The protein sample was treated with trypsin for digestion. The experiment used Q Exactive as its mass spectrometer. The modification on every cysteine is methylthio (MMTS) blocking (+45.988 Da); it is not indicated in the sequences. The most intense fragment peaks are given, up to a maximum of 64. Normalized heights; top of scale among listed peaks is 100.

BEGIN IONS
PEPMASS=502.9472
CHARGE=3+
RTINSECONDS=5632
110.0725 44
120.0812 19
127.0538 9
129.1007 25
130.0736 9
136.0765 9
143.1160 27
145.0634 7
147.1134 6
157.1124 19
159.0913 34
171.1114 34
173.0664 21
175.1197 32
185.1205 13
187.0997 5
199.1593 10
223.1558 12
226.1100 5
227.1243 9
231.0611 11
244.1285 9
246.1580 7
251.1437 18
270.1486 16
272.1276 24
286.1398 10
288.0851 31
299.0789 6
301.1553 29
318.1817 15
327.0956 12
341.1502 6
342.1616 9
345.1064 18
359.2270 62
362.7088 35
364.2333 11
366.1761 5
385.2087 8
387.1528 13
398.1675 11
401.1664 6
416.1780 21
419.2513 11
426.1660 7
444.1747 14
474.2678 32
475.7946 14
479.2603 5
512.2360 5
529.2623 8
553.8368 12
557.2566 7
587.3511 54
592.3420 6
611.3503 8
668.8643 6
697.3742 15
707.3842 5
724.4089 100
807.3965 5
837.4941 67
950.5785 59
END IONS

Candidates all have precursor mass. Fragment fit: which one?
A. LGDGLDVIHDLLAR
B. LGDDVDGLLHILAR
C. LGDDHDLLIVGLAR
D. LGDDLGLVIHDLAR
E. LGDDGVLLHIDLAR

E, i.e. LGDDGVLLHIDLAR. Match counts for b and y ions: 12 for A, 9 for B, 9 for C, 12 for D and 18 for E.

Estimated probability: 99%
Fragment ions: 110.0725 = imm(H); 143.1160 = a2; 171.1114 = b2; 175.1197 = y1; 231.0611 = int(DD); 246.1580 = y2; 286.1398 = b3; 288.0851 = int(GDD); 345.1064 = int(GDDG); 362.7088 = y6++; 364.2333 = int(LLH); 366.1761 = int(HID); 385.2087 = int(DGVL); 387.1528 = int(DDGV); 401.1664 = b4; 419.2513 = y7++; 474.2678 = y4; 475.7946 = y8++; 479.2603 = int(LHID); 529.2623 = a6; 553.8368 = y10++; 557.2566 = b6; 587.3511 = y5; 611.3503 = y11++; 668.8643 = y12++; 697.3742 = y13++; 707.3842 = y6-NH3; 724.4089 = y6; 837.4941 = y7; 950.5785 = y8